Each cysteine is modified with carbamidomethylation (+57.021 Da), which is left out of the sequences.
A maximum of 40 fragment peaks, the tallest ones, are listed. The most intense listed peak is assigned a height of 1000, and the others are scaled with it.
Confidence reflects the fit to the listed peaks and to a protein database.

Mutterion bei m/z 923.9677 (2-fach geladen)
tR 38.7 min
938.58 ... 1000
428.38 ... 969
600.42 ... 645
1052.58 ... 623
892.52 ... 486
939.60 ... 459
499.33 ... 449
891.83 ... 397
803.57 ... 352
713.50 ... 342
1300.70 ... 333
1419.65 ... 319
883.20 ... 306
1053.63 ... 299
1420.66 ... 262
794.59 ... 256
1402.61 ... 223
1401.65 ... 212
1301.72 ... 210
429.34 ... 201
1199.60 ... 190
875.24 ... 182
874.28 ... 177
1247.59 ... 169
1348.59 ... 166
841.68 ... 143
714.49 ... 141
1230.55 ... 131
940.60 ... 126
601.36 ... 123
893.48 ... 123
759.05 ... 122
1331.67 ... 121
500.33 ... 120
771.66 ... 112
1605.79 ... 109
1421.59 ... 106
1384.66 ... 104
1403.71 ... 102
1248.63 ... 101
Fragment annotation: 428.38 [y4], 429.34 [y4 iso1], 499.33 [y5], 500.33 [y5 iso1], 600.42 [y6], 601.36 [y6 iso1], 713.50 [y7], 714.49 [y7 iso1], 759.05 [y14-H2O(2+)], 794.59 [y15-H2O(2+)], 803.57 [y15(2+)], 841.68 [y8], 938.58 [y9], 939.60 [y9 iso1], 1052.58 [y10], 1053.63 [y10 iso1], 1199.60 [y11], 1230.55 [b11-NH3], 1247.59 [b11], 1248.63 [b11 iso1], 1300.70 [y12], 1301.72 [y12 iso1], 1331.67 [b12-NH3], 1348.59 [b12], 1401.65 [b13-H2O], 1402.61 [b13-NH3], 1403.71 [b13-NH3 iso1], 1419.65 [b13], 1420.66 [b13 iso1], 1605.79 [y15]
Interpretation: LQASM(+15.99)TM(+15.99)NPQLTAPIAK 0.99
Modified residues: oxidation on M5 and oxidation on M7
Matched intensity: 81%
Protein's organism: Pseudomonas putida
Measured neutral mass: 1845.921 Da
Stretches of unproven order: L1-Q2, A3-M5, P14-K17

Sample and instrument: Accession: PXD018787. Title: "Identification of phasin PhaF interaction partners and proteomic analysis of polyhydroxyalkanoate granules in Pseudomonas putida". Organism(s): Pseudomonas putida KT2440. Sample conditions: strain: KT2440; material: PHA granules; medium: M63 nitrogen-limited minimal medium with 15 mM sodium octanoate; time: 24 hours; extract: sucrose gradient granule isolation. The protein sample was treated with trypsin for digestion. Instrument: LTQ Orbitrap Velos; fragmentation: CID. Fragment m/z values are accurate only to about 0.5.